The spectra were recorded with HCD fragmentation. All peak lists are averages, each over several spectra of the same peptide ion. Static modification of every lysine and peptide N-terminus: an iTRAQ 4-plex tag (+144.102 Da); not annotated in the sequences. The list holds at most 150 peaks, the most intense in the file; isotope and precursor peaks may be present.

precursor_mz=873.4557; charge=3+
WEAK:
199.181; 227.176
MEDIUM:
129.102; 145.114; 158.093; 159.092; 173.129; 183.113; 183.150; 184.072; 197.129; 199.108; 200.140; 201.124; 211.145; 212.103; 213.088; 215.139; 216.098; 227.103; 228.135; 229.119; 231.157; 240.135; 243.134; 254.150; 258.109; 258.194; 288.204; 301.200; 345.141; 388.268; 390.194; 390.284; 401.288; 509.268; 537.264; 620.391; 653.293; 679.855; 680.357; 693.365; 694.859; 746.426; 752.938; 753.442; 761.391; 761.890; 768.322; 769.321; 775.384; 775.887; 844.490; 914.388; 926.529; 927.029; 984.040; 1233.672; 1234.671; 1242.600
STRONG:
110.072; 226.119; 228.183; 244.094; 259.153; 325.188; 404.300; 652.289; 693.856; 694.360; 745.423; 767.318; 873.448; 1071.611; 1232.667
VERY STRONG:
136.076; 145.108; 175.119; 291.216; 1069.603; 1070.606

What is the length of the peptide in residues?
Number of residues: 19.

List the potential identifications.
1) NMFDDFSLKYPQVSQEIIR, almost certain

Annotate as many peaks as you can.
immonium Y (136.076), whole tag (145.108), y1-NH3 (158.093), int SL-CO (173.129), y1 (175.119), int SL-H2O (183.113), int II-CO (199.181), int QV-CO (200.140), int SL (201.124), int EI-CO (215.139), int SQ (216.098), int PQ (226.119), int II (227.176), int QV (228.135), a1 (231.157), int EI (243.134), int QE (258.109), b1 (259.153), y2 (288.204), int PQV (325.188), int SQE (345.141), b2 (390.194), y3 (401.288), a3 (509.268), b3 (537.264), int FSLK (620.391), b4 (652.289), b4 isotope (653.293), b9²⁺ (693.856), b9²⁺ isotope (694.360), b9²⁺ 2nd isotope (694.859), y6 (745.423), y6 isotope (746.426), y11²⁺ (752.938), y11²⁺ isotope (753.442), b5 (767.318), b5 isotope (768.322), b5 2nd isotope (769.321), b10²⁺ (775.384), b10²⁺ isotope (775.887), y7 (844.490), precursor³⁺ (873.448), b6 (914.388), y14²⁺ (926.529), y14²⁺ isotope (927.029), y15²⁺ (984.040), y9 (1069.603), y9 isotope (1070.606), y9 2nd isotope (1071.611), y10 (1232.667), y10 isotope (1233.672), y10 2nd isotope (1234.671)